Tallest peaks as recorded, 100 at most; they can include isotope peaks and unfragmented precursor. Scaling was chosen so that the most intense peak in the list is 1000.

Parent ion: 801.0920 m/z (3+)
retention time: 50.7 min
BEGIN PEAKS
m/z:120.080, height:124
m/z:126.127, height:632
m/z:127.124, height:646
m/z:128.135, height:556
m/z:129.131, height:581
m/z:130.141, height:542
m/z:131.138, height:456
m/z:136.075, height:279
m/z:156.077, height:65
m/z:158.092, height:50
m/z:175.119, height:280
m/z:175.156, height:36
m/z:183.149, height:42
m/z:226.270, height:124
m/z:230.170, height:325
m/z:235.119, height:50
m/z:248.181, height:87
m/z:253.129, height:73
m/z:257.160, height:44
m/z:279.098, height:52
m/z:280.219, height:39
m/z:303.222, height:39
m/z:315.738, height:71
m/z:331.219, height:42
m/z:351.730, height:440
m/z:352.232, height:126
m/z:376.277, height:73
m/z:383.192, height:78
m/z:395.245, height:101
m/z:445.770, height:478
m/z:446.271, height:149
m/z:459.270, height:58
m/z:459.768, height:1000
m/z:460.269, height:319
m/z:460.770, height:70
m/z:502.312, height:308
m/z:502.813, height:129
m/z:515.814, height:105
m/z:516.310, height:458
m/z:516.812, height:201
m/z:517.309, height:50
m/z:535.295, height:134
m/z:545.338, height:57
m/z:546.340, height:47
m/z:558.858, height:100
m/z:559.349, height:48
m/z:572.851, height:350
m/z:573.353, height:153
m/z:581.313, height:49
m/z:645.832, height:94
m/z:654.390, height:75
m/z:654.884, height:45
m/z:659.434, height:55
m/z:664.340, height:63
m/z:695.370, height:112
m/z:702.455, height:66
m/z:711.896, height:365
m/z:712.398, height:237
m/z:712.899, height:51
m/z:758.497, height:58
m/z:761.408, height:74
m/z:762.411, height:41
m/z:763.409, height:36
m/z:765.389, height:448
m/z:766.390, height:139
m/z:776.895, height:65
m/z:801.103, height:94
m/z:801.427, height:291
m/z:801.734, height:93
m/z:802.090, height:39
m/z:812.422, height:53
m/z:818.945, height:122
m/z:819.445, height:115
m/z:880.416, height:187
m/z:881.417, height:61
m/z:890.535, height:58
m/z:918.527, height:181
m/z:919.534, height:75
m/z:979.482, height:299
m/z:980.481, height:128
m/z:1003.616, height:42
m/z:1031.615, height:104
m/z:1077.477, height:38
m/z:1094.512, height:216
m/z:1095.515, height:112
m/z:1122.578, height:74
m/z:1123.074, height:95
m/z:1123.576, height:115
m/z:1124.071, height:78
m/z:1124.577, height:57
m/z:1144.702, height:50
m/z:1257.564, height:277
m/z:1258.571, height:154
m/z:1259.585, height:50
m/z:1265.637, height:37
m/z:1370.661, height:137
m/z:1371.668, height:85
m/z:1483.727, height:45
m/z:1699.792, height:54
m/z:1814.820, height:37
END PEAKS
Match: [+229.1629]-K[+229.1629]DSEILYDVDTENFVR (prob. 99%)
Precursor mass error: -1.5 ppm
Explained intensity: 76%
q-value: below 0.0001
Protein match: Leucine-rich repeats and immunoglobulin-like domains protein 2 (LRIG2, O94898)
Residues: 535-550
Taxon: Homo sapiens
Neutral mass: 2400.254 Da
Peaks accounted for: 120.080 (F immonium); 126.127 (tag reporter); 127.124 (tag reporter); 128.135 (tag reporter); 129.131 (tag reporter); 130.141 (tag reporter); 131.138 (tag reporter); 136.075 (Y immonium); 158.092 (y1-NH3); 175.119 (y1); 230.170 (whole tag); 257.160 (y2-NH3); 279.098 (internal-YD); 351.730 (b2++); 352.232 (b2++ M+1); 383.192 (y6++); 395.245 (b3++); 459.768 (b4++); 460.269 (b4++ M+1); 460.770 (b4++ M+2); 516.310 (b5++); 516.812 (b5++ M+1); 517.309 (b5++ M+2); 535.295 (y4); 572.851 (b6++); 573.353 (b6++ M+1); 654.390 (b7++); 664.340 (y5); 702.455 (b2); 711.896 (b8++); 712.398 (b8++ M+1); 712.899 (b8++ M+2); 765.389 (y6); 766.390 (y6 M+1); 818.945 (b10++); 819.445 (b10++ M+1); 880.416 (y7); 881.417 (y7 M+1); 890.535 (a4); 918.527 (b4); 919.534 (b4 M+1); 979.482 (y8); 980.481 (y8 M+1); 1003.616 (a5); 1031.615 (b5); 1077.477 (y9-NH3); 1094.512 (y9); 1095.515 (y9 M+1); 1144.702 (b6); 1257.564 (y10); 1258.571 (y10 M+1); 1259.585 (y10 M+2); 1370.661 (y11); 1371.668 (y11 M+1); 1483.727 (y12); 1699.792 (y14); 1814.820 (y15)

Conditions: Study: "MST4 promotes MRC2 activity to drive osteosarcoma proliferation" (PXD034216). The sample was sourced from Homo sapiens. Recorded for this sample: strain: SaOS-2; material: osteosarcoma cells; tmt mix: MST4 overexpression and empty vector control, three replicates each. The peptides result from digestion with trypsin. Fragmentation by HCD; spectra measured on Orbitrap Fusion.